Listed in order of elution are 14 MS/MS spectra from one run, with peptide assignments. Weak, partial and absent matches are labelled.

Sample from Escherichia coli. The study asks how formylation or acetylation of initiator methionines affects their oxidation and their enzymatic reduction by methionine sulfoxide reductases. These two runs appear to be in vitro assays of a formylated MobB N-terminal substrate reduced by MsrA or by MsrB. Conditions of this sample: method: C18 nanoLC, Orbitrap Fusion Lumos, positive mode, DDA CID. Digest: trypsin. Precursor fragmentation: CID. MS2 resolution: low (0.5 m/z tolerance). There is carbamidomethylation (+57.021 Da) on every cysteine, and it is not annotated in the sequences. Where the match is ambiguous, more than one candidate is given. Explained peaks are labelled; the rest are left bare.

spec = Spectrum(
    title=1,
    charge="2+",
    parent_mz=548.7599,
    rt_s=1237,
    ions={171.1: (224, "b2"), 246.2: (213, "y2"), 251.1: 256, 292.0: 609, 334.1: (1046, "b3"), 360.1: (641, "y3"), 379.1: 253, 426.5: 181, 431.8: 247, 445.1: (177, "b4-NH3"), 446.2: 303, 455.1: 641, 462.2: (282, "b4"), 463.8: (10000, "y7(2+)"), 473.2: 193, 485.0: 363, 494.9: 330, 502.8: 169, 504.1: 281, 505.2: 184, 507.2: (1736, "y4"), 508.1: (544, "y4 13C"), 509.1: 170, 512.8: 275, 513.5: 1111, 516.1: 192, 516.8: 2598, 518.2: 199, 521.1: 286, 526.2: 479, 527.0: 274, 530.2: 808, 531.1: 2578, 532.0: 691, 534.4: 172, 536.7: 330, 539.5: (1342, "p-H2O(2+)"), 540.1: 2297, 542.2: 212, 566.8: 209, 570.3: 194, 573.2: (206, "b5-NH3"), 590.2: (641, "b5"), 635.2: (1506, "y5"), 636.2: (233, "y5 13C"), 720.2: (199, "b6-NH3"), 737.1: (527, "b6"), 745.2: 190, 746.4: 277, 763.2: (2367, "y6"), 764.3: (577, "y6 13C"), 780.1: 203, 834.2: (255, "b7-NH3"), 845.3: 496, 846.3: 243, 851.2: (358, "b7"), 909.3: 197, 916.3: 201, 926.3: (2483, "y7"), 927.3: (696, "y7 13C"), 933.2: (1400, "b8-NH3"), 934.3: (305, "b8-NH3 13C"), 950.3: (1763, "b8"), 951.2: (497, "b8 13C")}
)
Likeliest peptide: GIM(diox)QQM(ox)NVK
P(correct): 90%
Close rivals: none in contention

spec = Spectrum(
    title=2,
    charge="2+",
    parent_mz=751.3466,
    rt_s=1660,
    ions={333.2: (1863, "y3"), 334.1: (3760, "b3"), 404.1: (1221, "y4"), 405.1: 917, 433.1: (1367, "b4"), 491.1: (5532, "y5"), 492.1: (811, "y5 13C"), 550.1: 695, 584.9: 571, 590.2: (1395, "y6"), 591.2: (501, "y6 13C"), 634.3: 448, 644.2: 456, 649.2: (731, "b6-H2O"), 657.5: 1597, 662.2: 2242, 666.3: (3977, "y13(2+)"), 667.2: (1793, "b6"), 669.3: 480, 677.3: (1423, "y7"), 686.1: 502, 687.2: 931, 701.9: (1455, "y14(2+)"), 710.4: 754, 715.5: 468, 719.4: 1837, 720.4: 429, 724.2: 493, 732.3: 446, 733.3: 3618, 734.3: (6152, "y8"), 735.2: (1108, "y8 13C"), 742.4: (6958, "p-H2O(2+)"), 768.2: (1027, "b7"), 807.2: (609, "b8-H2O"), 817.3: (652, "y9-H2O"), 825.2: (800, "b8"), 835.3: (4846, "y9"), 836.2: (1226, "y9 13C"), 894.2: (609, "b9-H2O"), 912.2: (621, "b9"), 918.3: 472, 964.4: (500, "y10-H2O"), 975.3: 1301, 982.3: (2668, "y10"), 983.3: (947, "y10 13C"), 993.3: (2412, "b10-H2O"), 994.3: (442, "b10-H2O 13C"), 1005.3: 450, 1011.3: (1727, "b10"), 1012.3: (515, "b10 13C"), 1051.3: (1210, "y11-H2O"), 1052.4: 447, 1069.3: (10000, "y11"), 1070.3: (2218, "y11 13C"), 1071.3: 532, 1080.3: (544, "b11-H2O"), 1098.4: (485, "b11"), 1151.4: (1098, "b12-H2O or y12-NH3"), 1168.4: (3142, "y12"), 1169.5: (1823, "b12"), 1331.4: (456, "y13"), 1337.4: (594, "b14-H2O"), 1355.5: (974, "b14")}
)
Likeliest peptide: VAM(diox)VSM(ox)TGSVSAGEK
P(correct): 90%
Close rivals: none in contention

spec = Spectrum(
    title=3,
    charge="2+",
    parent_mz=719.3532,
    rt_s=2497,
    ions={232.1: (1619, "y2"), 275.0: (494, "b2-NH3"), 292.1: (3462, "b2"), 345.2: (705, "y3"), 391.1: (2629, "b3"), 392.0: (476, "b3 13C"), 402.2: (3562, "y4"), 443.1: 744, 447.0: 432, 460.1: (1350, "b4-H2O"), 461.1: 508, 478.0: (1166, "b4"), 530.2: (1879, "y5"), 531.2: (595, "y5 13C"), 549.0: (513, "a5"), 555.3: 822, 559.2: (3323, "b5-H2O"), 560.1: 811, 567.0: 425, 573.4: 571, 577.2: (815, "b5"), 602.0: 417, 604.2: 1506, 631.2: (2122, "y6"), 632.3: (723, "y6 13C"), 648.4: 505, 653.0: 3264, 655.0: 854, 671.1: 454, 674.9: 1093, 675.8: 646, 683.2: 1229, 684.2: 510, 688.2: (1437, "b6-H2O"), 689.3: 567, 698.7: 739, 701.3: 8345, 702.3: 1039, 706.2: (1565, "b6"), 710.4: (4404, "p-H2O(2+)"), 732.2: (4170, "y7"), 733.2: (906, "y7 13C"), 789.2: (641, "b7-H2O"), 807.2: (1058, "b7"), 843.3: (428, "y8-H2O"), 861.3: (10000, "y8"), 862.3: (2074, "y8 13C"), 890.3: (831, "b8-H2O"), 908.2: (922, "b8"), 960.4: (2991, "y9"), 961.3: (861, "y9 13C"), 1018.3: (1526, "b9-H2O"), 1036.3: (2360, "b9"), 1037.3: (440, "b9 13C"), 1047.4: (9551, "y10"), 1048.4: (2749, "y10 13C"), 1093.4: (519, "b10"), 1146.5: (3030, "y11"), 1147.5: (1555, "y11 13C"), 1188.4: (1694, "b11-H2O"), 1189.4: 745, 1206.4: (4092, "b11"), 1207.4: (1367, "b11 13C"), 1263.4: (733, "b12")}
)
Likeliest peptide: M(diox)QVSVETTQGLGR
P(correct): 80%
Close rivals: other 20%

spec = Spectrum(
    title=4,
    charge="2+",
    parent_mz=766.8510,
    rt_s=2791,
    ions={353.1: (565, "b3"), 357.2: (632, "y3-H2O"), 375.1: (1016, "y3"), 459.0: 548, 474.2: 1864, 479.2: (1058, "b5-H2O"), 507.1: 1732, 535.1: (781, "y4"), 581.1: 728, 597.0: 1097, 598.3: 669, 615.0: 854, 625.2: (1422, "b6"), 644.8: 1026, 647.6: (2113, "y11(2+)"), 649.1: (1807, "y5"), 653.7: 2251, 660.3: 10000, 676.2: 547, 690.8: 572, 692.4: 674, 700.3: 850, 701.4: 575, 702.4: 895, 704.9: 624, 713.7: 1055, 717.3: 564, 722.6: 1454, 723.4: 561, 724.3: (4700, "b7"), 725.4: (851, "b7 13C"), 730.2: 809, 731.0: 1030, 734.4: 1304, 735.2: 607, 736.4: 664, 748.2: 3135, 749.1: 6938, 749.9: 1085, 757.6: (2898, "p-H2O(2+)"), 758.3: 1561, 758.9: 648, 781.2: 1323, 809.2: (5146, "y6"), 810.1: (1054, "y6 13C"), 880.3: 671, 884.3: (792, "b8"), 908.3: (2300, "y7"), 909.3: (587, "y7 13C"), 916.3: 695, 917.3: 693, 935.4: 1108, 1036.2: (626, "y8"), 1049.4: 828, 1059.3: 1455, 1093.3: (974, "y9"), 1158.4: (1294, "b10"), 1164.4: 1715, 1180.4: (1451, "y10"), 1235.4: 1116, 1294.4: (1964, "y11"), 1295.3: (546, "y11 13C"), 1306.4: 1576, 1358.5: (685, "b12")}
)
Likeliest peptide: (+26)-VINSGQVCNCAER
P(correct): 85%
Close rivals: other 15%

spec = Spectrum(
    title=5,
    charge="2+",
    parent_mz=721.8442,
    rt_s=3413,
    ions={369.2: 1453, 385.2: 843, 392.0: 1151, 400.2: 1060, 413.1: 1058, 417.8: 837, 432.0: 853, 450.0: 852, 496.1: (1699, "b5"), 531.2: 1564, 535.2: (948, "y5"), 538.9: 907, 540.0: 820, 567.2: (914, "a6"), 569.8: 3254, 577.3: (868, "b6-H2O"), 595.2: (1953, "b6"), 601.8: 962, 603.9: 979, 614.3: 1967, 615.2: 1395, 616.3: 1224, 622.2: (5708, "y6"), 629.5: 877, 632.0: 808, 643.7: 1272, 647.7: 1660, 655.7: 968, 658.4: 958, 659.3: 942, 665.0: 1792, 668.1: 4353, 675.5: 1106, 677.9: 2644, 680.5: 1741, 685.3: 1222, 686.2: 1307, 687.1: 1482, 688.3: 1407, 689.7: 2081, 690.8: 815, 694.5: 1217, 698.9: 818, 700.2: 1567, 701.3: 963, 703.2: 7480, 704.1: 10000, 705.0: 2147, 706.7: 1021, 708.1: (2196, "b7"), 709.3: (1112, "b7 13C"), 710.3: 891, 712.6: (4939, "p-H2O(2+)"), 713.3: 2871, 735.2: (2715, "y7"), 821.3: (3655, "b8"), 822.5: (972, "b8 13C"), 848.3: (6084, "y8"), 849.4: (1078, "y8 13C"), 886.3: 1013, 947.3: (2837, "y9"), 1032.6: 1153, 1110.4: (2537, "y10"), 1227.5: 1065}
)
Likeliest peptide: M(ox)GGAYVLISDTDGK
P(correct): 90%
Close rivals: none in contention

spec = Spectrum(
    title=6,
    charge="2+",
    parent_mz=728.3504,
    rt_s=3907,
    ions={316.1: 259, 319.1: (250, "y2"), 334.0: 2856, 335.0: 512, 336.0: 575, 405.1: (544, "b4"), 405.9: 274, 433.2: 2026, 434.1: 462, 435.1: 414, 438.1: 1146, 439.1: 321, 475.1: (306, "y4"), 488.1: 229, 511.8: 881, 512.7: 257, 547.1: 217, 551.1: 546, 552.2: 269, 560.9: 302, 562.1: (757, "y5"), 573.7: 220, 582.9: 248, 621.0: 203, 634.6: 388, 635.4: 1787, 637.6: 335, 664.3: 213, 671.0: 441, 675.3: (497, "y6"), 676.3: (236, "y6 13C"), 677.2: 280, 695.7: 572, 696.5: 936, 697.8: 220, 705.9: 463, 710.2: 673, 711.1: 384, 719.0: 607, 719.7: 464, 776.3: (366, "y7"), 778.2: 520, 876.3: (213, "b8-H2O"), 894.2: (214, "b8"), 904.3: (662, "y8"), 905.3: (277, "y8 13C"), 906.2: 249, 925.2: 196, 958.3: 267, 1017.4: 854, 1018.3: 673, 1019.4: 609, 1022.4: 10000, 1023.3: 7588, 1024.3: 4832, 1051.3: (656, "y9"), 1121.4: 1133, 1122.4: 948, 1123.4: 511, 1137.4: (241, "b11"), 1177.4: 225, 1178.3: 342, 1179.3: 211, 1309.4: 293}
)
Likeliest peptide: YGALM(ox)QTISGVHY
P(correct): 90%
Close rivals: none in contention

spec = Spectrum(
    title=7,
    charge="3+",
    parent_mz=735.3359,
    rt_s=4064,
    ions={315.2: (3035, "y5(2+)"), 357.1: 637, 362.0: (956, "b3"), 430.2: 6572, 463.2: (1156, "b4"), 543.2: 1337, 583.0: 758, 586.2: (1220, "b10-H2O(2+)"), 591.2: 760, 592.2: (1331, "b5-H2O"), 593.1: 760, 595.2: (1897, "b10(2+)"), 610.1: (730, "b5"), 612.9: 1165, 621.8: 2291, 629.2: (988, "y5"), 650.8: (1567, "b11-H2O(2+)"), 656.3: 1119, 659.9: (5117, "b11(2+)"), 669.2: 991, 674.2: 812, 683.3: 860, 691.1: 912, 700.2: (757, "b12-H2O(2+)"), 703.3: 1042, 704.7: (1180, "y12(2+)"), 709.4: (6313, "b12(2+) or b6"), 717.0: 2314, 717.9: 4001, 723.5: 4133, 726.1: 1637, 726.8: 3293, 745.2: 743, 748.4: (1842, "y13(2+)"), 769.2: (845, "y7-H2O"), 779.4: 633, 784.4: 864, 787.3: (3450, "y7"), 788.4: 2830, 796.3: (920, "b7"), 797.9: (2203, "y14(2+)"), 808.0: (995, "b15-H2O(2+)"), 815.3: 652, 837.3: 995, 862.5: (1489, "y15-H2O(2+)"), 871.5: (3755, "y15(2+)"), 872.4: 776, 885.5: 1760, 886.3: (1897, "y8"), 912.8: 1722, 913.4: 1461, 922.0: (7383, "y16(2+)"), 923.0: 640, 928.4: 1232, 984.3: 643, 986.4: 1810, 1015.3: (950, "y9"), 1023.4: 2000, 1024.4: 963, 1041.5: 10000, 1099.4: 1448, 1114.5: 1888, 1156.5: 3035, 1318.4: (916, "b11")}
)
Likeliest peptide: (+26)-DGYTFVSHQQEVGTGYFDK
P(correct): 85%
Close rivals: other 15%

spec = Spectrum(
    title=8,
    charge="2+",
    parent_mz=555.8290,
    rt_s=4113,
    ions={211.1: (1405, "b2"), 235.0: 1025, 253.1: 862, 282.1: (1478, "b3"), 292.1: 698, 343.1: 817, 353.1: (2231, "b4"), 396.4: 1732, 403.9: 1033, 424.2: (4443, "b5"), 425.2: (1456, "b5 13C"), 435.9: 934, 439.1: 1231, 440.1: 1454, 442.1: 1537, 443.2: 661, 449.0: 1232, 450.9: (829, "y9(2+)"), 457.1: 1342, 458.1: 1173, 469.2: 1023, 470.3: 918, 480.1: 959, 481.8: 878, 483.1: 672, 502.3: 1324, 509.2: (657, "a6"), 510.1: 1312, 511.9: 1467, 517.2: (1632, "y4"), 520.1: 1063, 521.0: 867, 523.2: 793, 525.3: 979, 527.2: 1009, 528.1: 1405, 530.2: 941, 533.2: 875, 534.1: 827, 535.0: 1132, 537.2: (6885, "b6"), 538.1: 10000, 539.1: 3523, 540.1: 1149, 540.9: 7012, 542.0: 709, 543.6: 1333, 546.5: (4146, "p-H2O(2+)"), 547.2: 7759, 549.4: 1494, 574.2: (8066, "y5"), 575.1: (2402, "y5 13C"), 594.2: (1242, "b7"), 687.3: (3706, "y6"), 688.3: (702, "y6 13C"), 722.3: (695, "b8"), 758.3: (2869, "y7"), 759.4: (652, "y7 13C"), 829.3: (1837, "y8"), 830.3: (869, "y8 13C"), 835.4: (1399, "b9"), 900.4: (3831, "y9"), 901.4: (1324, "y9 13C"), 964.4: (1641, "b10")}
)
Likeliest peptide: (+26)-ALAAALGQIEK
P(correct): 85%
Close rivals: other 15%

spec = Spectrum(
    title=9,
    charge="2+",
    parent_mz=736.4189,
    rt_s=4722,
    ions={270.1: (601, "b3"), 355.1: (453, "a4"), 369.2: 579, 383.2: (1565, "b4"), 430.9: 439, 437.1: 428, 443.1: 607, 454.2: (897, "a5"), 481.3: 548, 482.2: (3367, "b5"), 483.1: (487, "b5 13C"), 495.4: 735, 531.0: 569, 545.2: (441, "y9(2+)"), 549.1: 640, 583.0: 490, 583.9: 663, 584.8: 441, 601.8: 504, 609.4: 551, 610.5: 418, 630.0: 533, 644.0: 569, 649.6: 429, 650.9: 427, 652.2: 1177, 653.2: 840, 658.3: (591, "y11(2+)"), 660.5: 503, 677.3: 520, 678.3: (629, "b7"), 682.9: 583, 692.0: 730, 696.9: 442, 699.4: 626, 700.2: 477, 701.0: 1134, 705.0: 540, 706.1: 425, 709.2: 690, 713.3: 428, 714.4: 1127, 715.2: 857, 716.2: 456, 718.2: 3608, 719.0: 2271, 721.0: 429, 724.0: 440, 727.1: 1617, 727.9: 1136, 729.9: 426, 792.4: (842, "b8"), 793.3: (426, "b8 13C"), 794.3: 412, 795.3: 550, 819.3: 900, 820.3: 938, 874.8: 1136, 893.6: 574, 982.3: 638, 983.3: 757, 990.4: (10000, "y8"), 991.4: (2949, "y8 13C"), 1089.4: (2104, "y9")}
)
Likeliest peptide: GVLIVPVNTLM(diox)QR
P(correct): 85%
Close rivals: other 15%

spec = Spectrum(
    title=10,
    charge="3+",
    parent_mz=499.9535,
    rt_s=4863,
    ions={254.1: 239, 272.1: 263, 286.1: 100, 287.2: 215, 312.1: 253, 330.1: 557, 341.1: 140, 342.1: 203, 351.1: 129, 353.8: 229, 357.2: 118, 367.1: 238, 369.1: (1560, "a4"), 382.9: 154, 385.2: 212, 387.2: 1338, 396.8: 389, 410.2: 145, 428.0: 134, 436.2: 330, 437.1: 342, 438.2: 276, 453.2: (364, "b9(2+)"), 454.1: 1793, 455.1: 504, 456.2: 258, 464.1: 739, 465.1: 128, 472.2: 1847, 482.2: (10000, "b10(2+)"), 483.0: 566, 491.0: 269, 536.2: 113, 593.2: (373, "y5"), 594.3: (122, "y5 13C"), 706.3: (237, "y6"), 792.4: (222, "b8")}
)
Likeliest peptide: PLSVPQGIIGLM(ox)TR
P(correct): 75%
Close rivals: other 25%

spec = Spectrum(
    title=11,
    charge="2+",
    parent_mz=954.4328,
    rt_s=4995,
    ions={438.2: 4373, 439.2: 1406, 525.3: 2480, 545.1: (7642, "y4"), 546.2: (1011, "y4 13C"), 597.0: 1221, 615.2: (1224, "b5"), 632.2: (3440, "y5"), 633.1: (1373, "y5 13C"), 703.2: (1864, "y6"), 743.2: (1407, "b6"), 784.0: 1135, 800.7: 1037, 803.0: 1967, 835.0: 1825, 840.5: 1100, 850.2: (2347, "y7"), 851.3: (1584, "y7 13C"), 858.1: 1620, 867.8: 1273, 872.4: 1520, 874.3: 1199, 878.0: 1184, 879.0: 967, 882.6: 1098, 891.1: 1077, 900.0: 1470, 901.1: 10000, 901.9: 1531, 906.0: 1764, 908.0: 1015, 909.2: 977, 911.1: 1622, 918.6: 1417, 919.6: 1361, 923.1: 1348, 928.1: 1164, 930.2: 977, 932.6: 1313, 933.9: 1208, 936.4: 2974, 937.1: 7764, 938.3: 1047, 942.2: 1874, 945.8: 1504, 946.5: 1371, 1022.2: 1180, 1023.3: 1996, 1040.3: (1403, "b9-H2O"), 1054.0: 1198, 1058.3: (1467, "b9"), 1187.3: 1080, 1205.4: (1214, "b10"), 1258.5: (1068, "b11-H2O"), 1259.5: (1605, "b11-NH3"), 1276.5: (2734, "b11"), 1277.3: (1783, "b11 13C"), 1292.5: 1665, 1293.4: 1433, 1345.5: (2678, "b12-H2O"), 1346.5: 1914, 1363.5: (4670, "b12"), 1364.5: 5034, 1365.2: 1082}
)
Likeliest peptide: EWEGLQDTVFASP(ox)PCR
P(correct): 20%
Close rivals: EWEGLQDTVFASPP(ox)CR 20%; other 60%

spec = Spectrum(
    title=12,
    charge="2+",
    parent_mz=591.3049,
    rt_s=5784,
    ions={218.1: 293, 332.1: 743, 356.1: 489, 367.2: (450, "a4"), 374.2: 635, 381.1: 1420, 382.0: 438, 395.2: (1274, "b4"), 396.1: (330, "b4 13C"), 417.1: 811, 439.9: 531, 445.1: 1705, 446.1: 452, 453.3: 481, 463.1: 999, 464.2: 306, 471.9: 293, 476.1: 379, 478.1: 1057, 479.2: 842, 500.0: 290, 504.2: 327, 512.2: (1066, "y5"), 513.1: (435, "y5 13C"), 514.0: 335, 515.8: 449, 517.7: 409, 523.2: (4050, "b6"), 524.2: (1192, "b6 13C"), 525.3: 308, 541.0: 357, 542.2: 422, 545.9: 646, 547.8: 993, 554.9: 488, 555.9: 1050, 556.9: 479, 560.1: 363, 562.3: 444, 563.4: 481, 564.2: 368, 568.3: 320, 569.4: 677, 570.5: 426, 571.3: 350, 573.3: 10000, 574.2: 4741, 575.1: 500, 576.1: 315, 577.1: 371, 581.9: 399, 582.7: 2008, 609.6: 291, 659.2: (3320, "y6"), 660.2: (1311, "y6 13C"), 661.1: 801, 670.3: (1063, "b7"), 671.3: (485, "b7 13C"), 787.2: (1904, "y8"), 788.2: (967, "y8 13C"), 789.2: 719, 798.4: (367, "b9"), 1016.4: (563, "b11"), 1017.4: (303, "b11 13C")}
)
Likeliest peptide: LAPIGAFGAM(ox)AF
P(correct): 40%
Close rivals: other 60%

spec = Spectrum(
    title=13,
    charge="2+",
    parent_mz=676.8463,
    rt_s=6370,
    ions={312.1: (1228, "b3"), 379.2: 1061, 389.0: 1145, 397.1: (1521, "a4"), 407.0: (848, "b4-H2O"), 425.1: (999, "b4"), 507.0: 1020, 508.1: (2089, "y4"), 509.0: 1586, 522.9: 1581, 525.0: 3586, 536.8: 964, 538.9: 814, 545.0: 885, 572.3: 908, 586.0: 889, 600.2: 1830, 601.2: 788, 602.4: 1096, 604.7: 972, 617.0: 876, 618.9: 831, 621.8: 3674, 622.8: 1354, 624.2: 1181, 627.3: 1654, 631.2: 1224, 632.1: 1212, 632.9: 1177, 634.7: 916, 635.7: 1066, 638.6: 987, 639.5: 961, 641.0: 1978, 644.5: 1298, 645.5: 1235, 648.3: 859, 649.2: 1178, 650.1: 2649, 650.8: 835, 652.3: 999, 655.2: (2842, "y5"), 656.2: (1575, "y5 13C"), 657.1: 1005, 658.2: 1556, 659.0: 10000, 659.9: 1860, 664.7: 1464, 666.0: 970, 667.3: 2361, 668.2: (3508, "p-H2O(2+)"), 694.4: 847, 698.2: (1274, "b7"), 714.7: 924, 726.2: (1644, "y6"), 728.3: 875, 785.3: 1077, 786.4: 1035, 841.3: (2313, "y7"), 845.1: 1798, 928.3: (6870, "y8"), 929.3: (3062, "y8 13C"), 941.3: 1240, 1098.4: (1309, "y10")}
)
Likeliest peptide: (+26)-LDGLSDAFSVFR
P(correct): 85%
Close rivals: other 15%

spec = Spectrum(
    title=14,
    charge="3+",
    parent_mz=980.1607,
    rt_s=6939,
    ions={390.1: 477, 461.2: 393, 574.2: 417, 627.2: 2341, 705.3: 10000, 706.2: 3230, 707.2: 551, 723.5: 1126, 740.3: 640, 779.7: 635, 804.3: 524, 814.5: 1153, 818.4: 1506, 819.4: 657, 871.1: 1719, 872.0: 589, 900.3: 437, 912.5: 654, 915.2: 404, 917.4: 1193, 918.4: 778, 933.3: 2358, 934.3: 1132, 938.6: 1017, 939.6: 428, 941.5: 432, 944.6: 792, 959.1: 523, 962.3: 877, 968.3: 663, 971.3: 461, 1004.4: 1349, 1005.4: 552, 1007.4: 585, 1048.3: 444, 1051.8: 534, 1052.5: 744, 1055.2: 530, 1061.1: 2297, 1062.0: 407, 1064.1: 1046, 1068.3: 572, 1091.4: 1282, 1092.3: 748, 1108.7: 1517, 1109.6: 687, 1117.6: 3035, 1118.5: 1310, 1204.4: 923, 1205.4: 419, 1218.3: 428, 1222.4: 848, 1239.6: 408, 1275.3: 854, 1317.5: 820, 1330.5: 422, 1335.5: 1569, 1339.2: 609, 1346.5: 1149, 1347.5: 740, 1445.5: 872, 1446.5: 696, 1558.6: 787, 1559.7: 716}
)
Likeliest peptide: none found